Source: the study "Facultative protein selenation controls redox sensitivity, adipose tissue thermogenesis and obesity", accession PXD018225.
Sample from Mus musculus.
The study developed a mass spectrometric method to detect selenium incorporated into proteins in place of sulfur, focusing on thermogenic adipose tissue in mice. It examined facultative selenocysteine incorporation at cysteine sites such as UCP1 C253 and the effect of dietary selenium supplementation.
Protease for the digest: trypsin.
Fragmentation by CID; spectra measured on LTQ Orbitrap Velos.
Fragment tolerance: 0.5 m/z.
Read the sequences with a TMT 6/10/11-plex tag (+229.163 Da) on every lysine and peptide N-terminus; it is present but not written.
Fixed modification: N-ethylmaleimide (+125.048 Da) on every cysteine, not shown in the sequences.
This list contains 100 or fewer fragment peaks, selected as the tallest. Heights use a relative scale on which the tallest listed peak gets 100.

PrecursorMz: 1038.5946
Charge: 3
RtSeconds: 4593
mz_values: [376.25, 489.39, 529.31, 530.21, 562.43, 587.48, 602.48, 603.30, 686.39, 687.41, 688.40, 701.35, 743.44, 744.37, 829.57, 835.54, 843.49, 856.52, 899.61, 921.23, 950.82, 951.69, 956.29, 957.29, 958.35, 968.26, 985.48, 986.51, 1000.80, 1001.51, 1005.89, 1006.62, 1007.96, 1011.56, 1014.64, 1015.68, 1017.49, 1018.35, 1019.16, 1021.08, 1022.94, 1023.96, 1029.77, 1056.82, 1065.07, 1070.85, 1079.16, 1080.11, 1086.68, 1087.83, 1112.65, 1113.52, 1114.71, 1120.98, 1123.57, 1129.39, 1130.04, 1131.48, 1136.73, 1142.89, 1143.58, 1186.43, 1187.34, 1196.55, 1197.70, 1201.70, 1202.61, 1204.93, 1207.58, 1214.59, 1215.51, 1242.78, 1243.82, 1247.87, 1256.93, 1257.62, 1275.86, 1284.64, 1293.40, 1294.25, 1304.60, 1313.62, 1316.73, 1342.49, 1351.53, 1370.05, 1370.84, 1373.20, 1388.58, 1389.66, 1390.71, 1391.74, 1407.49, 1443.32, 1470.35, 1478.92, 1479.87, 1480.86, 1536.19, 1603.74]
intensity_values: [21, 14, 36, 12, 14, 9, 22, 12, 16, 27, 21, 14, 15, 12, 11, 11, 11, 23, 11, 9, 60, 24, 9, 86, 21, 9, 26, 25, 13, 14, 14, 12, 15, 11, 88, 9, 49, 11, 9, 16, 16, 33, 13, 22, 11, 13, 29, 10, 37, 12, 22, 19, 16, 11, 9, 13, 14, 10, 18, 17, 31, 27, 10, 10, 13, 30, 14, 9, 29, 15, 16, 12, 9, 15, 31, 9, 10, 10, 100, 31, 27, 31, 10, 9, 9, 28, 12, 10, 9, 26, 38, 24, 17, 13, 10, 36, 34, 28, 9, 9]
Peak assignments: y1 at 376.25, y2 at 489.39, b3 at 529.31, b3 iso1 at 530.21, y3 at 602.48, b5 at 743.44, y5 at 829.57, b6 at 856.52, b12^2 at 899.61, y12^2 at 950.82, b13^2 at 957.29, b7 at 985.48, b14^2 at 1014.64, y14^2 at 1065.07, b15^2 at 1079.16, y7 at 1086.68, y7 iso1 at 1087.83, b16^2 at 1143.58, y16^2 at 1186.43, y8 at 1201.70, y8 iso1 at 1202.61, b17^2 at 1207.58, b9 at 1214.59, y17^2 at 1242.78, b18^2 at 1256.93, y18^2 at 1293.40, b19^2 at 1313.62, y9 at 1316.73, y20^2 at 1407.49
Top hit: ALDTLLEQTPKEDDEQQVIIK, high
Molecular formula: C129[13C]12H236N29[15N]3O45 | Calculated monoisotopic mass: 3112.7476 Da | Explained intensity: 43% | Backbone bonds with an ion: 16 of 20 | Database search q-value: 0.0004 | From protein: DmX-like protein 2 (Dmxl2, Q8BPN8) | Residues: 1810-1830 | Protein's organism: Mus musculus